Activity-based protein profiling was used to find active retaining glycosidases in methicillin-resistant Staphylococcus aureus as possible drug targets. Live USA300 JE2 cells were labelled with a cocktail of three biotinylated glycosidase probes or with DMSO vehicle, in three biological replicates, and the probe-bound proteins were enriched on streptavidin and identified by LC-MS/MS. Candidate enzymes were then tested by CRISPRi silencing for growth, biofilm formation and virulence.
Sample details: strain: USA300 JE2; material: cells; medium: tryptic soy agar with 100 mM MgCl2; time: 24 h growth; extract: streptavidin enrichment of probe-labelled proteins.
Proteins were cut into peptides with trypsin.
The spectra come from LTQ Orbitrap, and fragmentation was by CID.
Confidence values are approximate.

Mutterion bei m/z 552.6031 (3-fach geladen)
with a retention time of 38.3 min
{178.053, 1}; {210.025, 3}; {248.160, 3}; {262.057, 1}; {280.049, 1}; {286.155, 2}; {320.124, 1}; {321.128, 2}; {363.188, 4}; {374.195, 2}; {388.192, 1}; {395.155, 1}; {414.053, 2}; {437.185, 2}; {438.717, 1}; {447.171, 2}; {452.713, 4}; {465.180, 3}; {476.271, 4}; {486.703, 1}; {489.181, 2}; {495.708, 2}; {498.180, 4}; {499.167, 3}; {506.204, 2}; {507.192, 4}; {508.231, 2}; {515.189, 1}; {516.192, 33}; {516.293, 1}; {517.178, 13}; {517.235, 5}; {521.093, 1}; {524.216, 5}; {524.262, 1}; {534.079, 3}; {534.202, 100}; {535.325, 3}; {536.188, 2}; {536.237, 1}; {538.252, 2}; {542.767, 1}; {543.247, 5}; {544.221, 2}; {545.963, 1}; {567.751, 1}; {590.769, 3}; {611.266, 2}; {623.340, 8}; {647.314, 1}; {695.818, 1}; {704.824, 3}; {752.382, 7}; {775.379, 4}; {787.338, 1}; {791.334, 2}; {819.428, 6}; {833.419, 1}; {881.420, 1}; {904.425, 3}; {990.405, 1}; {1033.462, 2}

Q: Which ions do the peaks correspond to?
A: 248.16 = y(2) | 363.19 = y(3) | 476.27 = y(4) | 623.34 = y(5) | 752.38 = y(6) | 881.42 = y(7) | 775.38 = b(6) | 388.19 = b(6)²⁺ | 904.43 = b(7) | 452.71 = b(7)²⁺ | 1033.46 = b(8) | 517.24 = b(8)²⁺ | 590.77 = b(9)²⁺ | 647.31 = b(10)²⁺ | 704.82 = b(11)²⁺ | 508.23 = b(8)-H2O²⁺ | 695.82 = b(11)-H2O²⁺

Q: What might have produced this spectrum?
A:
* IFHYDVEEFLDTK (confident, 99%)

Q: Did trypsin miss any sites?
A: No.

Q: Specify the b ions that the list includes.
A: b6, b7, b8, b9, b10 and b11.

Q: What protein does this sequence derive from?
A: Ribonucleoside-diphosphate reductase (rir1, Q9Z5C8), residues 271 to 283; the same sequence is also encoded elsewhere (other genes: 6).

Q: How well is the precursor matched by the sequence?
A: The m/z should be 552.6032 in theory, so the error is -0.3 ppm.